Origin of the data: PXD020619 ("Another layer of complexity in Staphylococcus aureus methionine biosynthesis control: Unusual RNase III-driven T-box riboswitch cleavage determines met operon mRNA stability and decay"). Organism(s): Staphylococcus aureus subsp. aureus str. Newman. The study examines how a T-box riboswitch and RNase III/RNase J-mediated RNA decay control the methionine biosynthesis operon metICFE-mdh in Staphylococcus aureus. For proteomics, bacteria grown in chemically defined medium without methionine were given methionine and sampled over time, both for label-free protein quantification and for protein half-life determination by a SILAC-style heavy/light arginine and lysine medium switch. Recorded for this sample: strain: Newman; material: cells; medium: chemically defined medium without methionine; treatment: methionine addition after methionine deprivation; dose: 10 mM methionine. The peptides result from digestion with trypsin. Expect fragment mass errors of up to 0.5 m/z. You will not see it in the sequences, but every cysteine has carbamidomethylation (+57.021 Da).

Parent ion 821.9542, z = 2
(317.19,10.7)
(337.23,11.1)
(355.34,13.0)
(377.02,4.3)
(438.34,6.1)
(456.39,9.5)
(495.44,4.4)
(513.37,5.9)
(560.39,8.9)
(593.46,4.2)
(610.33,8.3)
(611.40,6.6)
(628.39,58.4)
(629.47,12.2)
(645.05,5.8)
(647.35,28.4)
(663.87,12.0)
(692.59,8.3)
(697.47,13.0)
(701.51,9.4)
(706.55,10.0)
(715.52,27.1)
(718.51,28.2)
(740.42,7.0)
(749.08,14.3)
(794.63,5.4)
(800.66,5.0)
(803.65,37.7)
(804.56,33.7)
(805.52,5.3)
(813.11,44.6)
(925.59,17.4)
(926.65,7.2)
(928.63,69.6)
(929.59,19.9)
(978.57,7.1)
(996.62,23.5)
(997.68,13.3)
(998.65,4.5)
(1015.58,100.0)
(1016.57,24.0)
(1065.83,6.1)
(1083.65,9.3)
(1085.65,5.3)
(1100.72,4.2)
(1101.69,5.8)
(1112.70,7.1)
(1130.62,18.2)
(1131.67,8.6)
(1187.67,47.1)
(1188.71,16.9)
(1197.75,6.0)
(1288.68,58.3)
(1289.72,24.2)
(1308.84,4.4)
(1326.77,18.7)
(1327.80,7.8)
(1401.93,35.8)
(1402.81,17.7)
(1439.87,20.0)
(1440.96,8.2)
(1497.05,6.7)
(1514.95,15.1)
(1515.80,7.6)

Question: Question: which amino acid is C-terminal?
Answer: K = lysine.

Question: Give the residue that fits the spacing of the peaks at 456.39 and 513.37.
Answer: Gap 56.98: glycine (G), residue mass 57.02.

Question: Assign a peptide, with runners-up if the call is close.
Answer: KLLTGDSPLASNELGK
Confidence in the match: very high

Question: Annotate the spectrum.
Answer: 317.19 y3, 337.23 b3-H2O, 355.34 b3, 438.34 b4-H2O, 456.39 b4, 495.44 b5-H2O, 513.37 b5, 560.39 y5, 610.33 b6-H2O, 628.39 b6, 629.47 b6 M+1, 645.05 y13²⁺, 647.35 y6, 692.59 y14-H2O²⁺, 697.47 b7-H2O, 701.51 y14²⁺ or y7-NH3, 715.52 b7, 718.51 y7, 749.08 b15²⁺ or y15-H2O²⁺, 794.63 b8-H2O, 813.11 p-H2O²⁺, 925.59 b9, 926.65 b9 M+1, 928.63 y9, 929.59 y9 M+1, 978.57 b10-H2O, 996.62 b10, 997.68 b10 M+1, 1015.58 y10, 1016.57 y10 M+1, 1083.65 b11, 1112.70 y11-H2O, 1130.62 y11, 1131.67 y11 M+1, 1187.67 y12, 1188.71 y12 M+1, 1197.75 b12, 1288.68 y13, 1289.72 y13 M+1, 1308.84 b13-H2O, 1326.77 b13, 1327.80 b13 M+1, 1401.93 y14, 1402.81 y14 M+1, 1439.87 b14, 1440.96 b14 M+1, 1514.95 y15, 1515.80 y15 M+1

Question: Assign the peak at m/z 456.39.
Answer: The annotation at m/z 456.39 is b4, which stands for the first 4 residues (KLLT), charge 1+.

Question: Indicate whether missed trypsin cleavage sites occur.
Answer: It contains 1, located after K1.